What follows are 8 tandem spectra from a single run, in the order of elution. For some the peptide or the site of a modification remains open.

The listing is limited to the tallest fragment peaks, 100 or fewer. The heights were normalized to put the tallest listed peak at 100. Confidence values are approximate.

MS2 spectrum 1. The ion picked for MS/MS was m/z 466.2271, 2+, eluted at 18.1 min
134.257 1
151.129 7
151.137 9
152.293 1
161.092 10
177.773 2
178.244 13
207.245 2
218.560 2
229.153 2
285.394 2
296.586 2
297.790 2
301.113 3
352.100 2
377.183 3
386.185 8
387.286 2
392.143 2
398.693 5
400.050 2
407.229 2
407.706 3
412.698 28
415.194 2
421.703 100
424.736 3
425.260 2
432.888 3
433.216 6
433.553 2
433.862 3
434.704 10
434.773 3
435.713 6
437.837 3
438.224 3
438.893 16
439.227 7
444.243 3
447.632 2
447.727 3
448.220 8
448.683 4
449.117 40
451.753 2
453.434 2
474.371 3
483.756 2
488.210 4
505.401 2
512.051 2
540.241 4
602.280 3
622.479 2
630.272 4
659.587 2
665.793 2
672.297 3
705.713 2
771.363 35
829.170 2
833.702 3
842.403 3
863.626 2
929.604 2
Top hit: SRDEPSVAA
Estimated confidence: 0.70
Peaks accounted for:
421.703,b8 2+
771.363,b7
412.698,b8-H2O 2+
161.092,y2
386.185,b7 2+
488.210,b4
377.183,b7-H2O 2+
444.243,y5
672.297,b6
842.403,b8

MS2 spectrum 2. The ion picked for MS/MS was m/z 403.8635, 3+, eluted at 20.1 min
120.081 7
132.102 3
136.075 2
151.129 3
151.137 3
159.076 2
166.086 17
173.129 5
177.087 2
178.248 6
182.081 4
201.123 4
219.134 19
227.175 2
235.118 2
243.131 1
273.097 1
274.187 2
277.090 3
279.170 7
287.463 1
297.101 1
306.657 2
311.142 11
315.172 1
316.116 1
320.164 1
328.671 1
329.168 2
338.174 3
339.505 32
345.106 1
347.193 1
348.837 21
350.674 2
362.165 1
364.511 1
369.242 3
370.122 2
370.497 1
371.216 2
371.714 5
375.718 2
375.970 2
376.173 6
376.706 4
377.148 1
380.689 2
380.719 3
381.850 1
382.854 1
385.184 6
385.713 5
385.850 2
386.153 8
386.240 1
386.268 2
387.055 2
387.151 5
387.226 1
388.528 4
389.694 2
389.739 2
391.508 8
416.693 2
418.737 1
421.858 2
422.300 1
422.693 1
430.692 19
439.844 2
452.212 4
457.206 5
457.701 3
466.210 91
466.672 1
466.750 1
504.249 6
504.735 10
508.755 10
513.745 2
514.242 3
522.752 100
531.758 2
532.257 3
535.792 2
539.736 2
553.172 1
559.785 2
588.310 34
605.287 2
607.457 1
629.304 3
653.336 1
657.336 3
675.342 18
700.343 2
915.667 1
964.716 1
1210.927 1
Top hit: HRDGQEHALF
Estimated confidence: 0.90
Theoretical neutral mass: 1208.5687 Da; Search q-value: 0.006; Taxon: Homo sapiens; Order taken from the database: H1-E6
Peaks accounted for:
522.752,b9 2+
430.692,b7 2+
166.086,y1
120.081,immonium F
279.170,y2
457.206,b8-H2O 2+
457.701,b8-NH3 2+
514.242,b9-NH3 2+
513.745,b9-H2O 2+
605.287,prec 2+
362.165,b6 2+

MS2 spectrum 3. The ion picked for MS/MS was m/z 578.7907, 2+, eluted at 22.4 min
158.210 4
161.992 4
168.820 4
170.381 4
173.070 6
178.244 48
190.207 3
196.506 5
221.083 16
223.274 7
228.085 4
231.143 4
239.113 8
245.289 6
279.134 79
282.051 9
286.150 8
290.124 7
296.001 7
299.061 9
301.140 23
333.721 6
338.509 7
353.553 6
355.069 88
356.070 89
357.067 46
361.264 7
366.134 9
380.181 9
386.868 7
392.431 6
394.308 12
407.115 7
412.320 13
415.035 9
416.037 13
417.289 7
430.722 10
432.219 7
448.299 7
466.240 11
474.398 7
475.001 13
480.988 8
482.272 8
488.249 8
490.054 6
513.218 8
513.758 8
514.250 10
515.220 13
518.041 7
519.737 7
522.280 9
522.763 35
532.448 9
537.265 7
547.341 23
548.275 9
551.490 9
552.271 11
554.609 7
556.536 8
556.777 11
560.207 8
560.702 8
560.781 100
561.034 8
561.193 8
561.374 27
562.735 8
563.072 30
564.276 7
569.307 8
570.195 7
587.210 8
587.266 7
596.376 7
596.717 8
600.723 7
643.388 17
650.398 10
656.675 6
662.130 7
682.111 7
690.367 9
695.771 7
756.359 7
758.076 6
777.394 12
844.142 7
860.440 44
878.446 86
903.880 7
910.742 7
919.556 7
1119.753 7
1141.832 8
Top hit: LPRDAHSTPY
Estimated confidence: 0.85
Theoretical neutral mass: 1155.5673 Da; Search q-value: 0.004; Taxon: Homo sapiens; Order taken from the database: L1-D4, A5-H6
Peaks accounted for:
878.446,b8
279.134,y2
860.440,b8-H2O
777.394,b7
430.722,b8-H2O 2+
690.367,b6
380.181,y3
482.272,b4
488.249,b9 2+

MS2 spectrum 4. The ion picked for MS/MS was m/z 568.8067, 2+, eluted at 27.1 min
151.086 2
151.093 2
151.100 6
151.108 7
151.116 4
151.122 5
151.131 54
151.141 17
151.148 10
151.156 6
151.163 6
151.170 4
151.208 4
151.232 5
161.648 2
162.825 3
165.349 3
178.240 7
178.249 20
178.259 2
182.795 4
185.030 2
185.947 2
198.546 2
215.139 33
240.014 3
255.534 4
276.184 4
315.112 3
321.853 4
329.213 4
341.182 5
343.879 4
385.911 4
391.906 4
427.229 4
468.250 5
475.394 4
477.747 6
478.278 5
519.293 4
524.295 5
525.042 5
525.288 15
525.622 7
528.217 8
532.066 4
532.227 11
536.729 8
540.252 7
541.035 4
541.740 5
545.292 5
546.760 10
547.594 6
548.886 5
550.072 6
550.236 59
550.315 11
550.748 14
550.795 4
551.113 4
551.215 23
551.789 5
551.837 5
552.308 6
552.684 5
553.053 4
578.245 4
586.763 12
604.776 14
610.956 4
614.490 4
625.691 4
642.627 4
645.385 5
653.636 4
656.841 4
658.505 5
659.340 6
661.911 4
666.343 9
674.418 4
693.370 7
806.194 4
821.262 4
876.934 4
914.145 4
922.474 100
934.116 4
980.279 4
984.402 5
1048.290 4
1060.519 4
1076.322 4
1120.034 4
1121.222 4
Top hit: none found

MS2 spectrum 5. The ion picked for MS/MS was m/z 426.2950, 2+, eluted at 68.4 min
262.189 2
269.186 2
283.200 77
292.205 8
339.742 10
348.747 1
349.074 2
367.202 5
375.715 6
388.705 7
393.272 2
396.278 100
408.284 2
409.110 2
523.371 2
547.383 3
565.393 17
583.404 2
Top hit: unidentified

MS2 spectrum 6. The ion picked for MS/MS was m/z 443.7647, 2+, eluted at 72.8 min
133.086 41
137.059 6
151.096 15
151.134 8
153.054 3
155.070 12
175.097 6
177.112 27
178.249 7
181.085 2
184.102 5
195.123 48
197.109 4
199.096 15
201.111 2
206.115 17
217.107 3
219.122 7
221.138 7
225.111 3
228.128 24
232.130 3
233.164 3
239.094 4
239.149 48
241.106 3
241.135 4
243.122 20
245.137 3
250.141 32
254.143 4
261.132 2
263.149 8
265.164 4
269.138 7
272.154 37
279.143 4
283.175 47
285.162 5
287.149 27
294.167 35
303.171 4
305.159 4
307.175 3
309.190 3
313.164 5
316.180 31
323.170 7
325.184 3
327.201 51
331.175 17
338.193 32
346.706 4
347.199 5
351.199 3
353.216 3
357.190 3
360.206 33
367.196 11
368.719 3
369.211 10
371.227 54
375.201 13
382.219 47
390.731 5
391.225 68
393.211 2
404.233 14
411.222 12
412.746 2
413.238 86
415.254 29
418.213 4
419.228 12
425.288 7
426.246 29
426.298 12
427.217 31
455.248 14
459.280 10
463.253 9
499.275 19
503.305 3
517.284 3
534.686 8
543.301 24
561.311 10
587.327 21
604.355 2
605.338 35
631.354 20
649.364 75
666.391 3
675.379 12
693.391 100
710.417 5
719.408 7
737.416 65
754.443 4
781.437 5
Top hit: no confident match

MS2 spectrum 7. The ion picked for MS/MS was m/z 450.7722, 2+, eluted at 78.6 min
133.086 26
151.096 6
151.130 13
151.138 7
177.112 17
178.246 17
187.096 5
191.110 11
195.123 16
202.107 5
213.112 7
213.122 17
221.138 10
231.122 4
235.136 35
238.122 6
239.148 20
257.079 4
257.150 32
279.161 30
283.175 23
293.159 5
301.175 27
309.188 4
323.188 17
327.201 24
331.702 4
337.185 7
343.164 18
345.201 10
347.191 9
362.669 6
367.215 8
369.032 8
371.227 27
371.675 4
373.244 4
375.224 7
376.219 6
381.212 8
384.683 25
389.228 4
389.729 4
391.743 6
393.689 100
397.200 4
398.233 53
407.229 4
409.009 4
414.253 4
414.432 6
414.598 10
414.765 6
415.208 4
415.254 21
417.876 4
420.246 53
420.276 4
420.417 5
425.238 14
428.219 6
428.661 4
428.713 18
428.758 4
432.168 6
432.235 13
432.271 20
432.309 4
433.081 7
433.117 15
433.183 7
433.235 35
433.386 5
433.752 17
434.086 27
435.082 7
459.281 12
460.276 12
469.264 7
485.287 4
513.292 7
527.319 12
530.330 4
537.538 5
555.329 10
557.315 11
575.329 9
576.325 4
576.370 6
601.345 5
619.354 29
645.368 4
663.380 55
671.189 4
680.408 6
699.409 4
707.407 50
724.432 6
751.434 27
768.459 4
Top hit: not identified

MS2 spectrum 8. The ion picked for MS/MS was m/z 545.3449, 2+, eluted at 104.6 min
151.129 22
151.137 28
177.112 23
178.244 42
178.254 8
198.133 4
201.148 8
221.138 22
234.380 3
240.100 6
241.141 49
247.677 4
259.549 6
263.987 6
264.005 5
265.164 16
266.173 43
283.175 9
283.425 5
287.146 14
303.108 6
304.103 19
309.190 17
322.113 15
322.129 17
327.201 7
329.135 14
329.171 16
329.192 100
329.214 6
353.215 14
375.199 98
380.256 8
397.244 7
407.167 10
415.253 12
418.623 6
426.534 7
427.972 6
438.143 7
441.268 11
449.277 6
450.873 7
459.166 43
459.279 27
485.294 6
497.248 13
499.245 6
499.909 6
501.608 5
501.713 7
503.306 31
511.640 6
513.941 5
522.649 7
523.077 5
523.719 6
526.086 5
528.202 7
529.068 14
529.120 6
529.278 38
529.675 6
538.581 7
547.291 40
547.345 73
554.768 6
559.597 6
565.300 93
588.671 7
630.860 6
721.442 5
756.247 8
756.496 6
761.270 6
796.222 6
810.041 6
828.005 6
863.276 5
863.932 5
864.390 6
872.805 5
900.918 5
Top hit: none found

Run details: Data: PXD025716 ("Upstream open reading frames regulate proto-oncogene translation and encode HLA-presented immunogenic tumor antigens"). Origin (species): Homo sapiens. Experimental condition: material: CD34-enriched hematopoietic progenitor cells from mobilized blood; clinical group: benign (no hematological malignancy); extract: HLA class I peptides (W6/32 immunoaffinity); method: nano-LC-MS/MS, Orbitrap Fusion Lumos, CID, positive. Note that the peptides were measured with no protease digestion. The spectra were recorded with CID fragmentation.